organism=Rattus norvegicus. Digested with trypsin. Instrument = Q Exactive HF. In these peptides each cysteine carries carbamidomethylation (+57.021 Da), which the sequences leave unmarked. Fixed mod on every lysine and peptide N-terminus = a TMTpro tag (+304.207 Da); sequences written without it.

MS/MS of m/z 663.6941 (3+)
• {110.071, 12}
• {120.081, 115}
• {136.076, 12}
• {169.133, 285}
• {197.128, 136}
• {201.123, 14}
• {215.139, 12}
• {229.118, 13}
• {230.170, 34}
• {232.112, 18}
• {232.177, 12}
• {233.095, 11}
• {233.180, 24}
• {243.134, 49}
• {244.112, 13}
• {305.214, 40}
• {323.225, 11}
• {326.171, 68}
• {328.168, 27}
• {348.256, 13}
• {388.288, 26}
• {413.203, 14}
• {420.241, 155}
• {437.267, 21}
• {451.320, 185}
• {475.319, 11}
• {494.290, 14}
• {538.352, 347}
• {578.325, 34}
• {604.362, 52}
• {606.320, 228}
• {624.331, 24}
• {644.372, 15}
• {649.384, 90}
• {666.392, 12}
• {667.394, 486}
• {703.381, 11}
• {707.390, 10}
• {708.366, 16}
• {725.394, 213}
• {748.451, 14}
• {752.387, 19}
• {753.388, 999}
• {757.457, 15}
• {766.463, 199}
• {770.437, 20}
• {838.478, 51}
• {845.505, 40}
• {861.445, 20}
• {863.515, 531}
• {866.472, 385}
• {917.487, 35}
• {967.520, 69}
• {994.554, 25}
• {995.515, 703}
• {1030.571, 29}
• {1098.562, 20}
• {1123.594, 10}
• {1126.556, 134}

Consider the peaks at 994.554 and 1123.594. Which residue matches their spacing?
Delta = 129.040; match: glutamate (E) (residue mass 129.043).

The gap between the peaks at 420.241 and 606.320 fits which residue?
Measured gap 186.079 versus residue mass 186.079: a match to tryptophan (W).

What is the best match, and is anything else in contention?
DWFIEMPVESK
How sure: firm

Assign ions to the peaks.
451.320 (y1), 538.352 (y2), 667.394 (y3), 766.463 (y4), 863.515 (y5), 994.554 (y6), 1123.594 (y7), 420.241 (b1), 606.320 (b2), 753.388 (b3), 866.472 (b4), 995.515 (b5), 1126.556 (b6), 649.384 (y3-H2O), 748.451 (y4-H2O), 845.505 (y5-H2O), 578.325 (a2), 725.394 (a3), 838.478 (a4), 967.520 (a5), 1098.562 (a6), 169.133 (internal-PV-CO), 197.128 (internal-PV), 201.123 (internal-VE-CO), 215.139 (internal-IE-CO), 229.118 (internal-VE), 243.134 (internal-IE), 326.171 (internal-PVE), 328.168 (internal-MPV), 413.203 (internal-PVES), 120.081 (imm. F), 305.214 (whole tag)

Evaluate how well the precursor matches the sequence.
theoretical_mz=663.6931; error=+1.5 ppm.

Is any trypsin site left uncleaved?
It has none.